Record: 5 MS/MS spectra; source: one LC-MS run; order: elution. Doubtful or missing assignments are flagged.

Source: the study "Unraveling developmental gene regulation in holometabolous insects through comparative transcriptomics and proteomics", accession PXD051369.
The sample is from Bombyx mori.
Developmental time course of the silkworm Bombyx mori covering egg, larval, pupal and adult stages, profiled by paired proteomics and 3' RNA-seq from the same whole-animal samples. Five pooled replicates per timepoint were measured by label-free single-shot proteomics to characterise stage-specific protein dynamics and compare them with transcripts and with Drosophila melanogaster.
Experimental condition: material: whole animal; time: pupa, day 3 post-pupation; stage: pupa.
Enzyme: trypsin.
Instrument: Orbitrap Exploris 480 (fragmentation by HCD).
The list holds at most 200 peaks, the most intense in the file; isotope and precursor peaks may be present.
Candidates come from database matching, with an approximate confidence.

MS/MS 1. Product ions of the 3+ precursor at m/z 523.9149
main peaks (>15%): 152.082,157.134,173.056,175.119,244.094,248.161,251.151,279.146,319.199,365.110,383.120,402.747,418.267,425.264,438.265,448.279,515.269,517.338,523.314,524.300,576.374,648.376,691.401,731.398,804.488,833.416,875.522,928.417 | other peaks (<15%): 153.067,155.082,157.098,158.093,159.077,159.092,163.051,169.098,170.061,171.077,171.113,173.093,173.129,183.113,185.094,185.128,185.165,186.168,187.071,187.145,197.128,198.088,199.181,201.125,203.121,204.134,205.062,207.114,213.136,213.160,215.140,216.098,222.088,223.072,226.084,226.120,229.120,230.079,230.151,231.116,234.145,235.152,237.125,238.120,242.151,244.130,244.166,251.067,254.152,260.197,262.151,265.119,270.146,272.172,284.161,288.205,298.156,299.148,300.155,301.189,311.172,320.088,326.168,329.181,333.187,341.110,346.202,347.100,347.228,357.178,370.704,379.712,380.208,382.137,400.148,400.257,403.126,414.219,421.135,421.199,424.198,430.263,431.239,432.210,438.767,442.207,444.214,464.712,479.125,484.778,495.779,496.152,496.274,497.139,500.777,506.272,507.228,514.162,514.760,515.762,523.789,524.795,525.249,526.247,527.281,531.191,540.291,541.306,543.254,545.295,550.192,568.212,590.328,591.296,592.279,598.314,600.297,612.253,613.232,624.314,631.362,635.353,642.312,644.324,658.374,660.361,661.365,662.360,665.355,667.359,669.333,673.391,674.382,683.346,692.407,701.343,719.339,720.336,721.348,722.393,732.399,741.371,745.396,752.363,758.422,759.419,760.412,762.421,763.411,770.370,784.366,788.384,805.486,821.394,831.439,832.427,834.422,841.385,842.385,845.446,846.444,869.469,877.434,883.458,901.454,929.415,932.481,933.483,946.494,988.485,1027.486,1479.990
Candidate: [Acetyl]-HVYTVSGDEDHIR
Assignment confidence: high
Bonds covered: 11 of 12
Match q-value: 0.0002
Measured neutral mass: 1568.723 Da
Fragment ions:
ion	m/z
a1	152.082
y1-NH3	158.093
y1	175.119
y3^2	213.136
a2	251.151
b2	279.146
y2	288.205
y5-H2O^2	326.168
a3	414.219
y7^2	421.199
b3-H2O	424.198
y3	425.264
b3	442.207
y8^2	464.712
y4	540.291
b4	543.254
b5-H2O	624.314
y5	669.333
y6	784.366
y7	841.385
y7 iso1	842.385
y8	928.417
y8 iso1	929.415
y9	1027.486

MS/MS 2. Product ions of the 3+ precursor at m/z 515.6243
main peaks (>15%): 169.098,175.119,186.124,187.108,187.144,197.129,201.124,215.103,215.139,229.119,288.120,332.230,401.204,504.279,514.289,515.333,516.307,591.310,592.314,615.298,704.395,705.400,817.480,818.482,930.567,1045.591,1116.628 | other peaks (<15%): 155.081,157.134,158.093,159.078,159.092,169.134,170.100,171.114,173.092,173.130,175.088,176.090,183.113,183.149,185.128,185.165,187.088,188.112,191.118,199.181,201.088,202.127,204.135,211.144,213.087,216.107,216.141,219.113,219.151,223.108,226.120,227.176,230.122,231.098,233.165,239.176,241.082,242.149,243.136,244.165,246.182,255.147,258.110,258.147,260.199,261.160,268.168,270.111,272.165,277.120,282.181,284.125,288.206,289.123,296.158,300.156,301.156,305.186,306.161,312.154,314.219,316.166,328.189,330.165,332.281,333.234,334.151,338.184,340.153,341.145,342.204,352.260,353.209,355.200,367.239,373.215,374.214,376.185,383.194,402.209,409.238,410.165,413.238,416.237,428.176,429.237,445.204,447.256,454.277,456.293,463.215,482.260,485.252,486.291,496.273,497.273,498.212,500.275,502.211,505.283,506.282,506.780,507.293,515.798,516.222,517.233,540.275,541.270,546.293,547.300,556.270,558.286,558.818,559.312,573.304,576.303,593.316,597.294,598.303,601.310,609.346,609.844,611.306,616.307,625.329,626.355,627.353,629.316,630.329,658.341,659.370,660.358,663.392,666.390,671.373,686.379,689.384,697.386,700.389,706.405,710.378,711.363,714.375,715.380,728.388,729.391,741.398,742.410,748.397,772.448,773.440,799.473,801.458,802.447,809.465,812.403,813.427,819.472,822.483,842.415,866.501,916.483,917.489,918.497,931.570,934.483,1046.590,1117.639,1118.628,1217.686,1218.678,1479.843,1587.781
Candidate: VDITADIILSGDKK[Carbamidomethyl]
Assignment confidence: moderate
Could also be: VDITADIILSGDK[Carbamidomethyl]K - very low
The doubt is over which residue is modified.
Measured neutral mass: 1543.851 Da
Fragment ions under the best match:
ion	m/z
internal-TA-H2O	155.081
internal-TA	173.092
internal-LS-CO	173.130
internal-LS-H2O	183.113
y1-H2O	186.124
a2	187.108
internal-IT-CO	187.144
a2 iso1	188.112
internal-IT-H2O	197.129
internal-II-CO	199.181
internal-LS	201.124
internal-LS iso1	202.127
y1	204.135
b2	215.103
internal-IT	215.139
b2 iso1	216.107
internal-IT iso1	216.141
internal-II	227.176
internal-DI	229.119
internal-DI iso1	230.122
internal-LSG	258.147
internal-TAD-H2O	270.111
internal-TAD	288.120
internal-TAD iso1	289.123
y5^2	296.158
internal-ADI	300.156
internal-DIT-H2O	312.154
y2-H2O	314.219
b3	328.189
internal-DIT	330.165
y2	332.230
y2 iso1	333.234
internal-DII	342.204
internal-DITA	401.204
internal-DITA iso1	402.209
y7^2	409.238
internal-ADII	413.238
b4	429.237
y3	447.256
b5-H2O	482.260
b5	500.275
y4	504.279
y4 iso1	505.283
y4 iso2	506.282
y10^2	558.818
y5-H2O	573.304
y5	591.310
y5 iso1	592.314
y5 iso2	593.316
b6-H2O	597.294
y11^2	609.346
y11^2 iso1	609.844
b6	615.298
b6 iso1	616.307
b13^2	671.373
y6-H2O	686.379
a7	700.389
y6	704.395
y6 iso1	705.400
y6 iso2	706.405
b7-H2O	710.378
b7	728.388
b7 iso1	729.391
y7-H2O	799.473
y7	817.480
y7 iso1	818.482
y8	930.567
y8 iso1	931.570
y9	1045.591
y9 iso1	1046.590
y10	1116.628
y10 iso1	1117.639
y11	1217.686

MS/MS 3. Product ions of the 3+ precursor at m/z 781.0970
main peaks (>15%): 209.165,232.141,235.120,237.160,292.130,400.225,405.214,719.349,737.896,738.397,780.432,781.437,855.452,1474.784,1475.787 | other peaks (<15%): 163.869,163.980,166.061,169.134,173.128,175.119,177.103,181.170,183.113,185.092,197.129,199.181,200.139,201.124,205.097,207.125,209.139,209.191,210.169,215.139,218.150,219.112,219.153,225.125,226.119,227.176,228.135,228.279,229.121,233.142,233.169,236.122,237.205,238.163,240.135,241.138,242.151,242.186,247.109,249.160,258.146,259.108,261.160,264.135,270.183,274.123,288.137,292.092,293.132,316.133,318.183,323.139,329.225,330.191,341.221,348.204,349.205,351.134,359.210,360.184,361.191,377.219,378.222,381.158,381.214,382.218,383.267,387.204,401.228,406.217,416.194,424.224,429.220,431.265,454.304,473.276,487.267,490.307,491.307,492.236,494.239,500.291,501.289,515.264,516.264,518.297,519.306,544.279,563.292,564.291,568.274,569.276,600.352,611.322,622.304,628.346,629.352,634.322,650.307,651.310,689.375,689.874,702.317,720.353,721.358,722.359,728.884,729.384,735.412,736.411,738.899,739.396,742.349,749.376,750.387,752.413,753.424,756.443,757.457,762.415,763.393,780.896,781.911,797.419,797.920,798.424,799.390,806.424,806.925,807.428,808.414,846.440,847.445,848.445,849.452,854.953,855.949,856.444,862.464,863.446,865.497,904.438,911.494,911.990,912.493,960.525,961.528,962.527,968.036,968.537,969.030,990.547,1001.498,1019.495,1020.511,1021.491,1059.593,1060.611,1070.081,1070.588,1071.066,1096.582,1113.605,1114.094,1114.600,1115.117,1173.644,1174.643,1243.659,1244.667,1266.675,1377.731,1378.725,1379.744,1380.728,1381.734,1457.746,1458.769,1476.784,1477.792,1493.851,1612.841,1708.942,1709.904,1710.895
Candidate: ISGFLLPHPGFNVLKPQFDGR via the M+2 peak
Assignment confidence: very high
Bonds covered: 17 of 20
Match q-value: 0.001
Measured neutral mass: 2340.269 Da (M+2 peak)
Fragment ions:
ion	m/z
a2	173.128
y1	175.119
internal-GF-CO	177.103
b2-H2O	183.113
internal-LL-CO	199.181
b2	201.124
internal-GF	205.097
internal-PH-CO	207.125
internal-PQ	226.119
internal-LL	227.176
y2	232.141
y2 iso1	233.142
internal-PH	235.120
internal-PH iso1	236.122
b3-H2O	240.135
b3-H2O iso1	241.138
internal-LK	242.186
b3	258.146
internal-FL	261.160
internal-SGF	292.130
internal-SGF iso1	293.132
internal-GFL	318.183
internal-LPH	348.204
internal-LPH iso1	349.205
a4	377.219
a4 iso1	378.222
b4-H2O	387.204
b4	405.214
b4 iso1	406.217
internal-PGFN	416.194
y7^2	424.224
internal-GFLL	431.265
a5	490.307
a5 iso1	491.307
y4	494.239
b5-H2O	500.291
internal-PGFNV	515.264
internal-PGFNV iso1	516.264
b5	518.297
internal-PGFNVL	628.346
internal-PGFNVL iso1	629.352
internal-PHPGFN	650.307
internal-PHPGFN iso1	651.310
y12^2	689.375
y12^2 iso1	689.874
y6-NH3	702.317
y6	719.349
y6 iso1	720.353
y6 iso2	721.358
y6 iso3	722.359
y13-H2O^2	728.884
y13-NH3^2	729.384
y13^2	737.896
y13^2 iso1	738.397
y13^2 iso2	738.899
y13^2 iso3	739.396
precursor^3	780.432
y14-H2O^2	797.419
y14-H2O^2 iso1	797.920
y14-H2O^2 iso2	798.424
y14^2	806.424
y14^2 iso1	806.925
y14^2 iso2	807.428
y15-NH3^2	846.440
y7	847.445
y7 iso1	848.445
y7 iso2	849.452
y15^2	854.953
y15^2 iso1	855.452
y15^2 iso2	855.949
y15^2 iso3	856.444
b8	865.497
y16^2	911.494
y16^2 iso1	911.990
y16^2 iso2	912.493
y8	960.525
y8 iso1	961.528
y8 iso2	962.527
y17^2	968.036
y17^2 iso1	968.537
y17^2 iso2	969.030
y9	1059.593
y19^2	1070.081
y19^2 iso1	1070.588
y20^2	1113.605
y10	1173.644
y10 iso1	1174.643
y12	1377.731
y12 iso1	1378.725
y13-NH3	1457.746
y13	1474.784
y13 iso1	1475.787
y13 iso2	1476.784
y13 iso3	1477.792

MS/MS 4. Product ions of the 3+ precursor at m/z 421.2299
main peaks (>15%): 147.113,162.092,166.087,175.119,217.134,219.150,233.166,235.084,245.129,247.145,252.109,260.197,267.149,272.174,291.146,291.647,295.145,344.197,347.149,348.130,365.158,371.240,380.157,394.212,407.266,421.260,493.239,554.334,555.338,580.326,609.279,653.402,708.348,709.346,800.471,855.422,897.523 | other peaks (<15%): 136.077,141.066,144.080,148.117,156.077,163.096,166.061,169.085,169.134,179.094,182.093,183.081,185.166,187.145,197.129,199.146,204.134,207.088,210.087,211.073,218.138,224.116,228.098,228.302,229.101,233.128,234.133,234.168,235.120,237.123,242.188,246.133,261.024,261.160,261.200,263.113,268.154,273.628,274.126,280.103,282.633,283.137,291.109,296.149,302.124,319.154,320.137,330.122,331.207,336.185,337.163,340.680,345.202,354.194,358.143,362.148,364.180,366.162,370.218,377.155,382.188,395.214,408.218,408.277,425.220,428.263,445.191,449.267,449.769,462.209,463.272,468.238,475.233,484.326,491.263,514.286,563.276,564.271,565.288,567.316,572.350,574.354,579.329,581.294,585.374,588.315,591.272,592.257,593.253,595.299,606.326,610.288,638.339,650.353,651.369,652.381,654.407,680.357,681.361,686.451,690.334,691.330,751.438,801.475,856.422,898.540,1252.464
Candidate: [Acetyl]-ANHPFVFFLK
Assignment confidence: moderate
Measured neutral mass: 1260.668 Da
Fragment ions:
ion	m/z
y1	147.113
y1 iso1	148.117
b3^2	183.081
y3^2	204.134
b2-H2O	210.087
b2-NH3	211.073
b2	228.098
y2-H2O	242.188
y2	260.197
y2 iso1	261.200
a3	337.163
internal-PFV	344.197
internal-PFV iso1	345.202
b3-H2O	347.149
b3-NH3	348.130
b3	365.158
b3 iso1	366.162
internal-HPF	382.188
internal-FVF	394.212
internal-FVF iso1	395.214
y3	407.266
y7^2	449.267
y7^2 iso1	449.769
b4	462.209
internal-PFVF	491.263
y4	554.334
y4 iso1	555.338
b5-H2O	591.272
b5-NH3	592.257
b5	609.279
b5 iso1	610.288
internal-PFVFF	638.339
y5	653.402
y5 iso1	654.407
b6-H2O	690.334
b6	708.348
b6 iso1	709.346
y6	800.471
y6 iso1	801.475
b7	855.422
b7 iso1	856.422
y7	897.523

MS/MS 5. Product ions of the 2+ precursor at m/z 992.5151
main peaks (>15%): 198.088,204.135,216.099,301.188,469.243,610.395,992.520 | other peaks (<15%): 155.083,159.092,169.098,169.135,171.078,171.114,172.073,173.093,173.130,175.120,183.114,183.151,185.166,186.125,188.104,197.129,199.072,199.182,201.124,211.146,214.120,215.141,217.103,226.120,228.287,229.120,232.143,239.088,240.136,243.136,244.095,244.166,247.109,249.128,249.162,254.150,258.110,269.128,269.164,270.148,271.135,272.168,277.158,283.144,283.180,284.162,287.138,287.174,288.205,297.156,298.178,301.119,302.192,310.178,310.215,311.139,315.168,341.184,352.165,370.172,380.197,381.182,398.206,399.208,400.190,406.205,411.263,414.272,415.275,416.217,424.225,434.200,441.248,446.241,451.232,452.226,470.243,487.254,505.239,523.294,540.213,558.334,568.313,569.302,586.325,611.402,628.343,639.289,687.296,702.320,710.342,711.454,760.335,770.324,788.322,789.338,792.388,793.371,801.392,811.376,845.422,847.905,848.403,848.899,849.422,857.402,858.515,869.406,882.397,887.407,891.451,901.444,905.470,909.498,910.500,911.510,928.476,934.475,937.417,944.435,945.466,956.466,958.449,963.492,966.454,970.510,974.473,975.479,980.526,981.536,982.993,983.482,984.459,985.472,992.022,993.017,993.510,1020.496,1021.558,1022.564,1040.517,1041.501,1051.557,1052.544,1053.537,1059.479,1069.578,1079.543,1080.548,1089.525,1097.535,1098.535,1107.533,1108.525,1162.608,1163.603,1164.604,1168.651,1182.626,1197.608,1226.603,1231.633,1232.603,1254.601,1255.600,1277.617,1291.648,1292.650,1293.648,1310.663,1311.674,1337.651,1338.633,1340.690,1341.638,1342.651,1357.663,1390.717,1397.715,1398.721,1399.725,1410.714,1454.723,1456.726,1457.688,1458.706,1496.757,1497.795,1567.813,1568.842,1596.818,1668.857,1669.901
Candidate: NTVTAVGGDFYFTPVIPGK via the M+1 peak
Assignment confidence: very high
Bonds covered: 14 of 18
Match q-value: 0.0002
Measured neutral mass: 1983.016 Da (M+1 peak)
Fragment ions:
ion	m/z
internal-PG	155.083
internal-PV-CO	169.135
internal-AV	171.114
internal-TA	173.093
internal-TV-CO	173.130
internal-TV-H2O	183.114
internal-IP-CO	183.151
y2-H2O	186.125
a2	188.104
internal-PV	197.129
b2-H2O	198.088
b2-NH3	199.072
internal-TV	201.124
y2	204.135
internal-IP	211.146
internal-VGG	214.120
b2	216.099
b2 iso1	217.103
internal-FY-CO	283.144
y3-H2O	283.180
y3-NH3	284.162
a3	287.174
b3-H2O	297.156
internal-TPV	298.178
y3	301.188
y3 iso1	302.192
internal-PVI	310.215
internal-FY	311.139
b3	315.168
b4-H2O	398.206
b4-H2O iso1	399.208
internal-TPVI	411.263
y4	414.272
y4 iso1	415.275
b4	416.217
b5-H2O	469.243
b5-H2O iso1	470.243
b5	487.254
b6-H2O	568.313
b6-NH3	569.302
b6	586.325
y6	610.395
y6 iso1	611.402
y7	711.454
y8	858.515
b10-H2O	944.435
precursor^2	992.022
precursor^2 iso1	992.520
precursor^2 iso2	993.017
y9	1021.558
y9 iso1	1022.564
b11-H2O	1107.533
y10	1168.651
b12-H2O	1254.601
b12-H2O iso1	1255.600
y12	1340.690
y13	1397.715
y13 iso1	1398.721
y13 iso2	1399.725
y14	1496.757
y15	1567.813
y16	1668.857